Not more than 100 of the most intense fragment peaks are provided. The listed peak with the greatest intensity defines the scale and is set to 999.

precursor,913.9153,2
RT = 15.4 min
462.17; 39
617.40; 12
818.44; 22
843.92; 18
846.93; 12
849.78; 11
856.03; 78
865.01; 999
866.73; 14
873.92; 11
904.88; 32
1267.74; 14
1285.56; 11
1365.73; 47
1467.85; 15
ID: [+229.1629]-SGSRPQS[+79.9663]PSGDAESR (80%); else something else (20%)
Ion assignments:
462.17	y4
818.44	y8
1365.73	b11
1267.74	b11-98
1467.85	b13-98
865.01	precursor-98^2
904.88	precursor-18^2

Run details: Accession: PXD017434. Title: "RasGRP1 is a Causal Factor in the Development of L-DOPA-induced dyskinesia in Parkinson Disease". Sampled organism(s): Mus musculus. The study asks how striatal RasGRP1 contributes to L-DOPA-induced dyskinesia in a 6-hydroxydopamine lesioned mouse model of Parkinson disease. Striatum from wild type and RasGRP1 knockout mice treated with L-DOPA was analysed by TMT-labelled phosphoproteomics, with both genotypes multiplexed in each plex. Sample conditions: material: striatum; treatment: L-DOPA; extract: phosphopeptide enrichment (Fe-NTA). Proteolysis: trypsin. MS instrument: Orbitrap Fusion | fragmentation: CID. Fragment m/z values are accurate only to about 0.5.